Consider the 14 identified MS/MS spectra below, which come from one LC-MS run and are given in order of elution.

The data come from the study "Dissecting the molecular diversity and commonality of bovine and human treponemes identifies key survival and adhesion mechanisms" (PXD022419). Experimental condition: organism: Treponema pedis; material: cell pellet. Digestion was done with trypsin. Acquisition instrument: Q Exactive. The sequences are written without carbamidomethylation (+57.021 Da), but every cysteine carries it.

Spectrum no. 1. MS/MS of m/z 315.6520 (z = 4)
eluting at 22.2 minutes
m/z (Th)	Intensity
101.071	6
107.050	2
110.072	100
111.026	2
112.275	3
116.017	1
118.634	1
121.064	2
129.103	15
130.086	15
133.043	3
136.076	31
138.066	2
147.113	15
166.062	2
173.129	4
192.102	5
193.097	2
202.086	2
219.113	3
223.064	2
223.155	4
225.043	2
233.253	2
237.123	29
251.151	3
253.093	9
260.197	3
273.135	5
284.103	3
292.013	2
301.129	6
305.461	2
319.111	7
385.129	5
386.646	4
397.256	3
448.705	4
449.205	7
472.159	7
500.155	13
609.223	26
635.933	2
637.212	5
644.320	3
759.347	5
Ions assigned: 110.07 = imm(H), 129.10 = y1-H2O, 130.09 = y1-NH3, 133.04 = imm(C(cam)), 136.08 = imm(Y), 147.11 = y1, 173.13 = a2, 223.16 = internal HL-CO, 251.15 = internal HL, 253.09 = internal HD, 260.20 = y2, 273.14 = internal YH-CO, 301.13 = internal YH, 385.13 = internal SCH, 397.26 = y3, 448.71 = y7^2, 500.16 = internal HDSC, 644.32 = y5, 759.35 = y6
First choice: VTYHDSCHLK (prob. 99%)
Modified residues: only the fixed ones

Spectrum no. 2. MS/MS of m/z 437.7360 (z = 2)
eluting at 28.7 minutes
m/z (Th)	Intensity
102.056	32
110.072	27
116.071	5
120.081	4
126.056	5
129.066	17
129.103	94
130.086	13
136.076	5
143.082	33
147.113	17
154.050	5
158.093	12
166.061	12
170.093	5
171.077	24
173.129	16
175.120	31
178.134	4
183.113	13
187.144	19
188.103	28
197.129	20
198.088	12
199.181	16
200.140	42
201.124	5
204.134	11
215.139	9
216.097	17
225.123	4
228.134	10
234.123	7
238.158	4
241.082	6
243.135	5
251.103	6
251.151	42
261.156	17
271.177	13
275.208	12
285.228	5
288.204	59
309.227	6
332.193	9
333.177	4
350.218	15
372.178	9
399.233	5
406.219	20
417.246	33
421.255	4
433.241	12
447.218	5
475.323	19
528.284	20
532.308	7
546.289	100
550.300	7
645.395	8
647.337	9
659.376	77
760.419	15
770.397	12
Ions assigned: 102.06 = imm(E), 158.09 = y1-NH3, 175.12 = y1, 188.10 = a2, 198.09 = b2-H2O, 216.10 = b2, 271.18 = y2-NH3, 288.20 = y2, 372.18 = internal LEE, 399.23 = y3-H2O, 417.25 = y3, 528.28 = y4-H2O, 546.29 = y4, 659.38 = y5, 760.42 = y6
First choice: NTLEELR (prob. 99%)
Modified residues: none
Probable co-eluting peptide: NLIVTAGGK, charge 2, m/z 436.76; its peaks: 147.11 = y1, 204.13 = y2, 228.13 = b2, 261.16 = y3, 332.19 = y4, 433.24 = y5, 532.31 = y6, 645.40 = y7

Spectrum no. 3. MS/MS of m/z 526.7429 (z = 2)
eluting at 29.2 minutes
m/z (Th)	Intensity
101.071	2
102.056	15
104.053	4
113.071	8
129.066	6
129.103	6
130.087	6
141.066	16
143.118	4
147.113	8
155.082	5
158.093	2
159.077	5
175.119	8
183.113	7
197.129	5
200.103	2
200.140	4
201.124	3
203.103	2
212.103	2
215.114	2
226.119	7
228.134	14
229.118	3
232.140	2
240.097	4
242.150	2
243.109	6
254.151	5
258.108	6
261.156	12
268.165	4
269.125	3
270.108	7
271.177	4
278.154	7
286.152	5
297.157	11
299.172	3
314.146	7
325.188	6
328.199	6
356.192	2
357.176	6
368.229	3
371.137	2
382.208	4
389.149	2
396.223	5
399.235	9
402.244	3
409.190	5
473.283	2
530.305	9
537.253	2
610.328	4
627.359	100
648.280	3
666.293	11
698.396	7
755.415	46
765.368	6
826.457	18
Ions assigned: 101.07 = imm(Q), 102.06 = imm(E), 104.05 = imm(M), 129.10 = y1-H2O, 130.09 = y1-NH3, 141.07 = b2-H2O, 147.11 = y1, 159.08 = b2, 269.13 = y4^2, 270.11 = b3-H2O, 278.15 = y2, 409.19 = y3, 537.25 = y4, 648.28 = y5-H2O, 666.29 = y5, 765.37 = y6
First choice: GTEVEQMMK (prob. 99%)
Modified residues: none
Probable co-eluting peptide: GGIAGAPGAAVGR, charge 2, m/z 527.30; its peaks: 175.12 = y1, 228.13 = b3, 232.14 = y2, 299.17 = b4, 356.19 = b5, 402.24 = y4, 473.28 = y5, 530.31 = y6, 627.36 = y7, 698.40 = y8, 755.42 = y9, 826.46 = y10

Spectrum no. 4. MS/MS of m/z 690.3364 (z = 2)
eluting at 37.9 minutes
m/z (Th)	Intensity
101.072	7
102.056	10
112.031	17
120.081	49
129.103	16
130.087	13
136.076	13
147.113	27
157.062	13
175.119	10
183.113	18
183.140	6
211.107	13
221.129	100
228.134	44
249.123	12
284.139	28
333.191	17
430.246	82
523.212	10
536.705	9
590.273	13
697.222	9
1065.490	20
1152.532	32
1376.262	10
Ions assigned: 129.10 = y1-H2O, 130.09 = y1-NH3, 147.11 = y1, 211.11 = b2-NH3, 228.13 = b2, 284.14 = internal PW, 333.19 = y2, 430.25 = y3, 590.27 = y4, 1065.49 = y9, 1152.53 = y10
First choice: INSSSSLTCPWK (prob. 99%)
Modified residues: only the fixed ones

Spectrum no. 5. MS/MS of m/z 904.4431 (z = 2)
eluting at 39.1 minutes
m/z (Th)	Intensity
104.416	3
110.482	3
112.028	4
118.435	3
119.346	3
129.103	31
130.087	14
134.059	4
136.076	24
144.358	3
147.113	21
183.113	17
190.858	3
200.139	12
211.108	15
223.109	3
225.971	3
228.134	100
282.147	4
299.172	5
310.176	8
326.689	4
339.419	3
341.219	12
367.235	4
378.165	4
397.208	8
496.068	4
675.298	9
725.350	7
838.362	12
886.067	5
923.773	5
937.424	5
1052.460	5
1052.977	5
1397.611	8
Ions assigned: 129.10 = y1-H2O, 130.09 = y1-NH3, 136.08 = imm(Y), 147.11 = y1, 200.14 = a2, 211.11 = b2-NH3, 228.13 = b2, 299.17 = internal NLA, 310.18 = y2, 341.22 = b3, 378.17 = internal DVY, 397.21 = y3, 675.30 = y5, 838.36 = y6, 937.42 = y7, 1052.46 = y8
First choice: LNLASEKDVYYDSYK (prob. 99%)
Modified residues: none

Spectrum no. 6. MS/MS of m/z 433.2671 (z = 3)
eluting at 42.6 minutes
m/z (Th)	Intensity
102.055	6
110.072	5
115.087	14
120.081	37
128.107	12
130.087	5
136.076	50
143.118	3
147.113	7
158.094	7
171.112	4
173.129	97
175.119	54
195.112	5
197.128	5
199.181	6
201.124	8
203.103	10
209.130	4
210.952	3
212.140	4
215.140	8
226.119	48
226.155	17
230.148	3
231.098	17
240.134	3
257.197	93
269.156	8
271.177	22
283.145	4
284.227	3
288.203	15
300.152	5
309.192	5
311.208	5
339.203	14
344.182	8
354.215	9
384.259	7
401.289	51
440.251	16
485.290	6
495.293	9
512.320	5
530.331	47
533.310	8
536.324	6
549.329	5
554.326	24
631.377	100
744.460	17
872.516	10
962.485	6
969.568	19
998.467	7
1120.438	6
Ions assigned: 102.06 = imm(E), 158.09 = y1-NH3, 173.13 = a2, 175.12 = y1, 197.13 = internal IT-H2O, 201.12 = b2, 203.10 = internal TE-CO, 215.14 = internal IT, 226.12 = internal PQ, 226.16 = internal KP, 231.10 = internal TE, 269.16 = b5-NH3^2, 271.18 = y2-NH3, 288.20 = y2, 311.21 = b3-H2O, 339.20 = internal PQI, 344.18 = internal ITE, 354.22 = internal KPQ, 384.26 = y3-NH3, 401.29 = y3, 440.25 = b8-H2O^2, 485.29 = y8^2, 512.32 = y4-H2O, 530.33 = y4, 536.32 = b5-H2O, 549.33 = y9^2, 554.33 = b5, 631.38 = y5, 744.46 = y6, 872.52 = y7, 969.57 = y8
First choice: SIKPQITEILR (prob. 99%)
Modified residues: none

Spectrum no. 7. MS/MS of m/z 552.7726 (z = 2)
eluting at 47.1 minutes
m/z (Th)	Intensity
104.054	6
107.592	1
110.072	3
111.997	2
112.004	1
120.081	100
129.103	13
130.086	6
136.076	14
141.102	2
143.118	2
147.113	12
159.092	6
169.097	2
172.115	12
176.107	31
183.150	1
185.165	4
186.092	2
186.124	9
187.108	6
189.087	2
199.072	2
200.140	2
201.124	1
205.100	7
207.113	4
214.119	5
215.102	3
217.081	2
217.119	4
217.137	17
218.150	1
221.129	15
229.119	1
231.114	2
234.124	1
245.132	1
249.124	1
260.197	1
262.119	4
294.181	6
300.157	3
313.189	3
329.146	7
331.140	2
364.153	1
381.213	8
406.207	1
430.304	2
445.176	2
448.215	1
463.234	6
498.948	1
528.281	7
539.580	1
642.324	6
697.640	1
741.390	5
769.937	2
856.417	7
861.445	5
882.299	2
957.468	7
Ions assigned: 120.08 = imm(F), 129.10 = y1-H2O, 130.09 = y1-NH3, 147.11 = y1, 186.12 = internal VN-CO, 187.11 = internal DV-CO, 189.09 = internal TD-CO, 199.07 = internal TD-H2O, 214.12 = internal VN, 215.10 = internal DV, 217.08 = internal TD, 221.13 = a2, 231.11 = b2-H2O, 234.12 = internal NF-CO, 249.12 = b2, 262.12 = internal NF, 294.18 = y2, 329.15 = internal DVN, 364.15 = b3, 381.21 = y3, 528.28 = y4, 642.32 = y5, 741.39 = y6, 856.42 = y7, 957.47 = y8
First choice: FTDVNFSFK (prob. 99%)
Modified residues: none

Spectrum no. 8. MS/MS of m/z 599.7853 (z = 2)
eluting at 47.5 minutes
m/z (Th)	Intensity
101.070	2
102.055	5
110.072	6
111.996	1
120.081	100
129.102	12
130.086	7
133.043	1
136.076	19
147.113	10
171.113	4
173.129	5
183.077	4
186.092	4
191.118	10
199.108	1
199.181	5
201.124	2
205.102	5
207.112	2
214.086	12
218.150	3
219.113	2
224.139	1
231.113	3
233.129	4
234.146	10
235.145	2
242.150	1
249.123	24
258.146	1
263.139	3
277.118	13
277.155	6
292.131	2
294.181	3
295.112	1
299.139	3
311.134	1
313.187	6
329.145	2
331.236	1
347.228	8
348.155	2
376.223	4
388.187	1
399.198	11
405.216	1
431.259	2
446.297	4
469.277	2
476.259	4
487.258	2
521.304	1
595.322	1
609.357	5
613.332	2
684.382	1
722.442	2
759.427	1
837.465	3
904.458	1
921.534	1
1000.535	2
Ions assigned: 120.08 = imm(F), 129.10 = y1-H2O, 130.09 = y1-NH3, 136.08 = imm(Y), 147.11 = y1, 171.11 = internal AV, 231.11 = b2-CH4SO, 277.16 = y2-NH3, 292.13 = internal YGA, 294.18 = y2, 295.11 = b2, 376.22 = y3-NH3, 521.30 = y5, 904.46 = y8
First choice: FM[+15.9949]GYYGAVFK (prob. 99%)
Modified residues: oxidation on M2
Probable co-eluting peptide: FEAQIYVLSK, charge 2, m/z 599.33; its peaks: 234.15 = y2, 277.12 = b2, 347.23 = y3, 348.16 = b3, 446.30 = y4, 609.36 = y5, 722.44 = y6

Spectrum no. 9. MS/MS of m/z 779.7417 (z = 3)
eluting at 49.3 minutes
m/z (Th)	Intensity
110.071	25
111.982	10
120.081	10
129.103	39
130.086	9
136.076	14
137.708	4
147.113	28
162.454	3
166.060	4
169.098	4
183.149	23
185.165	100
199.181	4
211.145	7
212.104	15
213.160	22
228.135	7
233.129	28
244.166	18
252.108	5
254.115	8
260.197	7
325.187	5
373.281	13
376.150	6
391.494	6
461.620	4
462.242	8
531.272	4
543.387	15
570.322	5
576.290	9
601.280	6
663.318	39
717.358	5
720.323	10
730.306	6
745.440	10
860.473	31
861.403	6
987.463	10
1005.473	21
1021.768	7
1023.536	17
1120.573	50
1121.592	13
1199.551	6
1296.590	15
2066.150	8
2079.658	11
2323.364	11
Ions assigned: 110.07 = imm(H), 129.10 = y1-H2O, 130.09 = y1-NH3, 136.08 = imm(Y), 147.11 = y1, 169.10 = internal AP, 185.17 = a2, 212.10 = internal PN, 213.16 = b2, 228.14 = internal NL, 252.11 = internal HN, 260.20 = y2, 325.19 = internal PNL, 373.28 = y3, 376.15 = internal PYD, 462.24 = internal PNLH, 543.39 = y5, 576.29 = internal PNLHN, 663.32 = internal PNLHNS, 745.44 = y7, 860.47 = y8, 1023.54 = y9
First choice: LVPNLHNSPSSAPYDSDGLLLK (prob. 90%)
Modified residues: none

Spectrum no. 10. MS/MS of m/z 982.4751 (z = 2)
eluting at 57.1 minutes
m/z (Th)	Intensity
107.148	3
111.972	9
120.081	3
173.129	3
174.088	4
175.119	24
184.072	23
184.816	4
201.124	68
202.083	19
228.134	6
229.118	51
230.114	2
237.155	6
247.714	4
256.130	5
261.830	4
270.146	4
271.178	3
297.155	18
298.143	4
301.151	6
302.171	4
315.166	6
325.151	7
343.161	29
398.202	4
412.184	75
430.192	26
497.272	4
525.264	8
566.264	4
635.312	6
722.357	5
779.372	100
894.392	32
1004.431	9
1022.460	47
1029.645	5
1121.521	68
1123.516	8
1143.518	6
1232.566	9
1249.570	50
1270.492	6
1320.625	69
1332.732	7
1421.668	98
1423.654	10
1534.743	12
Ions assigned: 174.09 = internal NS-CO, 175.12 = y1, 184.07 = internal NS-H2O, 201.12 = a2, 202.08 = internal NS, 228.13 = internal IN, 229.12 = b2, 271.18 = y2-NH3, 301.15 = internal TAQ, 302.17 = internal SIT, 315.17 = a3, 325.15 = b3-H2O, 343.16 = b3, 412.18 = b4-H2O, 430.19 = b4, 525.26 = b5-H2O, 635.31 = y5, 722.36 = y6, 779.37 = y7, 894.39 = y8, 1004.43 = y9-H2O, 1022.46 = y9, 1121.52 = y10, 1232.57 = y11-NH3, 1249.57 = y11, 1320.63 = y12, 1421.67 = y13, 1534.74 = y14
First choice: DINSITAQVQDGSSEMLR (prob. 99%)
Modified residues: none

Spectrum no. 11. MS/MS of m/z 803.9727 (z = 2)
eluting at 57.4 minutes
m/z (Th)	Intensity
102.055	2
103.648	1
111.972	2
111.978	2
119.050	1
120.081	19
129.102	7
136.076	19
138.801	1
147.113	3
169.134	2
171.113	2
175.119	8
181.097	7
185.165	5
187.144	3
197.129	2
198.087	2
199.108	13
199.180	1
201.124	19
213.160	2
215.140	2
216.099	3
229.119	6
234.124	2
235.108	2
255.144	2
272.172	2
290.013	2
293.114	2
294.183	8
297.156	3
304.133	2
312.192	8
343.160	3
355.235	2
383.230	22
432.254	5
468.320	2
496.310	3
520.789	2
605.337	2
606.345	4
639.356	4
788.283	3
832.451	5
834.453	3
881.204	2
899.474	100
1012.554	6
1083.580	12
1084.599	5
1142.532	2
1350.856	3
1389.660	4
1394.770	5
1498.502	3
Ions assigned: 136.08 = imm(Y), 169.13 = internal VP-CO, 171.11 = internal PT-CO, 175.12 = y1, 181.10 = internal PT-H2O, 185.17 = a2, 187.14 = internal TI-CO, 197.13 = internal VP, 199.11 = internal PT, 213.16 = b2, 215.14 = internal TI, 255.14 = y2-NH3, 272.17 = y2, 294.18 = internal PTI-H2O, 312.19 = internal PTI, 383.23 = internal PTIA, 496.31 = internal PTIAI, 639.36 = y6, 899.47 = y8, 1012.55 = y9, 1083.58 = y10, 1394.77 = y13
First choice: IVPTIAIPYPVGNPR (prob. 99%)
Modified residues: none

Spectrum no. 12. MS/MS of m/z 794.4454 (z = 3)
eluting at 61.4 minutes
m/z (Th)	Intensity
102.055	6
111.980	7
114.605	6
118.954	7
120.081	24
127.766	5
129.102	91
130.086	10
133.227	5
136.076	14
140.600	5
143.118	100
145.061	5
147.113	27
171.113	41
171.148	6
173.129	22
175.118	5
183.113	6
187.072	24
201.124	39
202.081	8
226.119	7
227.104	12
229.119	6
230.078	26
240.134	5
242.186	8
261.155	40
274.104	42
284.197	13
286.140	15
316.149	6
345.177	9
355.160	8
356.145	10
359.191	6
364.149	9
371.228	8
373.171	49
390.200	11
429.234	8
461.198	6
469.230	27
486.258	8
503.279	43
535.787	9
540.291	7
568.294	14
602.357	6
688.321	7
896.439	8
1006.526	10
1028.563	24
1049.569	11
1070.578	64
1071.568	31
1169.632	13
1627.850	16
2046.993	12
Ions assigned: 102.06 = imm(E), 129.10 = y1-H2O, 130.09 = y1-NH3, 143.12 = a2, 145.06 = internal SG, 147.11 = y1, 171.11 = b2, 173.13 = internal IS-CO, 183.11 = internal IS-H2O, 187.07 = internal GE, 201.12 = internal IS, 227.10 = internal PE, 229.12 = internal EV, 242.19 = internal IK, 261.16 = y2, 274.10 = internal SGE, 284.20 = b3, 286.14 = internal GEV, 316.15 = internal VTD, 356.15 = internal PEE, 371.23 = b4, 373.17 = y3-NH3, 390.20 = y3, 429.23 = internal EVVT, 469.23 = internal PEEL, 486.26 = y4-NH3, 503.28 = y4, 535.79 = y9^2, 568.29 = internal PEELV, 602.36 = y5, 1049.57 = y19^2, 1070.58 = y9, 1169.63 = y10
First choice: GLISGEVVTDIKVPEELVIENK (prob. 90%)
Modified residues: none

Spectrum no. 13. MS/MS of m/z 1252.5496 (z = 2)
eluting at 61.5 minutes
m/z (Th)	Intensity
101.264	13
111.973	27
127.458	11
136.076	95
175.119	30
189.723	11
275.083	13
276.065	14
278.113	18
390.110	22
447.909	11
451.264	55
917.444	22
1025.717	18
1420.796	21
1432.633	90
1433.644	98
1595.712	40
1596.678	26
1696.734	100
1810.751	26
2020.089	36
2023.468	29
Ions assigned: 136.08 = imm(Y), 175.12 = y1, 276.07 = internal CD, 278.11 = internal YN, 451.26 = y3, 917.44 = y7, 1432.63 = y12, 1433.64 = y12 iso1, 1595.71 = y13, 1696.73 = y14
First choice: AAYNCDITYGTNNEFGFDYLR (prob. 90%)
Modified residues: only the fixed ones

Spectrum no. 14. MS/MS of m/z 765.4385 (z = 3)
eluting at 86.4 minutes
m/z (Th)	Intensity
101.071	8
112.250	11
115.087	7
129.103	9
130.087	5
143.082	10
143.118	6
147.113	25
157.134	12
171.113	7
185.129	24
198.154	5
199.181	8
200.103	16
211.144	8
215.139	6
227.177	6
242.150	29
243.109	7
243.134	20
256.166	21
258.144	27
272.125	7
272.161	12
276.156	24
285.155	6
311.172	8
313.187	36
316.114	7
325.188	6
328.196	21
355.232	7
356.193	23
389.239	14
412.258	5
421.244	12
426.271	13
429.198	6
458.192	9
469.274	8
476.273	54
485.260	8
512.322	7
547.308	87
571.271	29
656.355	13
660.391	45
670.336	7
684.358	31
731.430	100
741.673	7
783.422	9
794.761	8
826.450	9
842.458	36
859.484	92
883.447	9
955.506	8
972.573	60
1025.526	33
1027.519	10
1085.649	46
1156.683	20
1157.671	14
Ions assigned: 101.07 = imm(Q), 115.09 = a2, 129.10 = y1-H2O, 130.09 = y1-NH3, 143.08 = b2, 143.12 = internal GI-CO, 147.11 = y1, 157.13 = internal AI-CO, 171.11 = internal GI, 185.13 = internal AI, 199.18 = internal LI-CO, 200.10 = internal QA, 215.14 = internal IE-CO, 227.18 = internal LI, 242.15 = internal IQ, 243.11 = internal AGGG, 243.13 = internal IE, 256.17 = b3, 258.14 = y2-H2O, 272.16 = internal IAS, 276.16 = y2, 285.16 = internal VAGG, 313.19 = internal IQA, 316.11 = internal EEG, 355.23 = internal LIQ, 389.24 = y3, 421.24 = y8-H2O^2, 426.27 = internal ALIQ, 429.20 = internal IEEG, 476.27 = y4, 547.31 = y5, 571.27 = b6, 660.39 = y6, 684.36 = b7, 731.43 = y7, 783.42 = b8, 842.46 = y8-NH3, 859.48 = y8, 972.57 = y9, 1025.53 = b12, 1085.65 = y10, 1156.68 = y11
First choice: AAIEEGIVAGGGLALIQAIASLEK (prob. 99%)
Modified residues: none